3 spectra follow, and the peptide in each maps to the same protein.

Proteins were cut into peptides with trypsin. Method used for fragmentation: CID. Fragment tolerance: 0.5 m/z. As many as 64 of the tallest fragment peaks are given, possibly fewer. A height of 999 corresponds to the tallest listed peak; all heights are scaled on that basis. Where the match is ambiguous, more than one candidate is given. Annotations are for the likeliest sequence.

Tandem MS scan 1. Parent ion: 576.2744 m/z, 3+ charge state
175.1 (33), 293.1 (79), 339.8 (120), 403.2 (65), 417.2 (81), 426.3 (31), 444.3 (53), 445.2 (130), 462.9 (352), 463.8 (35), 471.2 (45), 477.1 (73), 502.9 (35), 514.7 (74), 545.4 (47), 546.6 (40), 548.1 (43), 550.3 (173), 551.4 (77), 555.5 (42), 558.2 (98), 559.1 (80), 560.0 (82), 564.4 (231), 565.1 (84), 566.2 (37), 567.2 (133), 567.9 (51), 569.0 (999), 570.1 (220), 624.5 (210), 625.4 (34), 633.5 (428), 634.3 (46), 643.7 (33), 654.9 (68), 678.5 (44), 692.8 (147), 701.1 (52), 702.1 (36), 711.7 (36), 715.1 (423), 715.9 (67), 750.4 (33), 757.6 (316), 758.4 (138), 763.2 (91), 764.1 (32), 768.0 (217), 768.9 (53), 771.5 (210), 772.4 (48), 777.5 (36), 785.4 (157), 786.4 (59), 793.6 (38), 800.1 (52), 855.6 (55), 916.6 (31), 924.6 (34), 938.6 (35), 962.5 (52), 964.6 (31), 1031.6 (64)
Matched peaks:
- y(1) +R, 175.1
- y(3) +ID, 403.2
- y(4) +F, 550.3
- y(5) +K, 678.5
- y(5)++, 339.8
- y(6) +D, 793.6
- y(7) +M, 924.6
- y(7)++, 462.9
- y(9)++ +PD, 569.0
- y(10)++ +E, 633.5
- y(11)++ +Y, 715.1
- y(12)++ +L, 771.5
- y(13)++ +G, 800.1
- y(9)-H2O++, 560.0
- y(10)-H2O++, 624.5
- b(4)-H2O, 444.3
- b(4)-NH3, 445.2
- b(7)-H2O, 785.4
- b(13)-H2O++, 768.0
- y(4) 13C, 551.4
- b(7)-H2O 13C, 786.4
Rank 1: QGLYEPDMDKFIDR
Probability correct: 99%

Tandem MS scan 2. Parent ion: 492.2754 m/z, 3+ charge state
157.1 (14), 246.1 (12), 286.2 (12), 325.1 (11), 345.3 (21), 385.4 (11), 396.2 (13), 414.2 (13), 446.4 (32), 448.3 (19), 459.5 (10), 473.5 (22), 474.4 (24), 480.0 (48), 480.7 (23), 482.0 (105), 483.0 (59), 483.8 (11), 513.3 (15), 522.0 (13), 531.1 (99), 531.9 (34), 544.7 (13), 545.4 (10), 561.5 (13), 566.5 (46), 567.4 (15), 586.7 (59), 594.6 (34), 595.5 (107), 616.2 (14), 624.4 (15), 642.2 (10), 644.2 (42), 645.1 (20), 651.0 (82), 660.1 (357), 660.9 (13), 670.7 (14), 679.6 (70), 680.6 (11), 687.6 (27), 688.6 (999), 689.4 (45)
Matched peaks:
- y(6)++, 345.3
- y(8)++ +SD, 446.4
- y(9)++ +A, 482.0
- y(10)++ +V, 531.1
- y(11)++ +Q, 595.5
- y(12)++ +E, 660.1
- y(13)++ +G, 688.6
- y(12)-H2O++, 651.0
Rank 1: VGEQVASDKLTISK
Probability correct: 99%

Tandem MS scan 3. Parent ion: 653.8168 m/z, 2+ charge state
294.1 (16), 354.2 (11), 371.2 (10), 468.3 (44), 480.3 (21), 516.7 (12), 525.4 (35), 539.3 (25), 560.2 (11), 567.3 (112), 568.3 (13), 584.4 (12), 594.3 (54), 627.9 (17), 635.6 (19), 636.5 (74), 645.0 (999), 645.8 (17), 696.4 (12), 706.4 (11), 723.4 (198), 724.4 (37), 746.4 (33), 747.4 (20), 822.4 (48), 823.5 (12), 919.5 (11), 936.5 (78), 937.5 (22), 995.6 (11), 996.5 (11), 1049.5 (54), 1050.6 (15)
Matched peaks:
- y(4), 480.3
- y(5) +N, 594.3
- y(6) +E, 723.4
- y(7) +V, 822.4
- y(8) +N, 936.5
- y(9) +I, 1049.5
- y(9)++, 525.4
- b(5), 584.4
- b(3)-NH3, 354.2
- b(4)-NH3, 468.3
- b(5)-NH3, 567.3
- precursor-H2O++, 645.0
- b(5)-NH3 13C, 568.3
- y(6) 13C, 724.4
- y(7) 13C, 823.5
- y(8) 13C, 937.5
- y(9) 13C, 1050.6
Rank 1: QEINVENGEFK
Probability correct: 99%

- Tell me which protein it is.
  PmbA protein (SAMN02745229_01035, A0A1M5WJE8, Butyrivibrio fibrisolvens).

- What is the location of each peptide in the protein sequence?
  QEINVENGEFK (33-43), QGLYEPDMDKFIDR (109-122), VGEQVASDKLTISK (264-277).

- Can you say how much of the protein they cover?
  The sequence coverage is 39 of 432 residues, equal to 9%.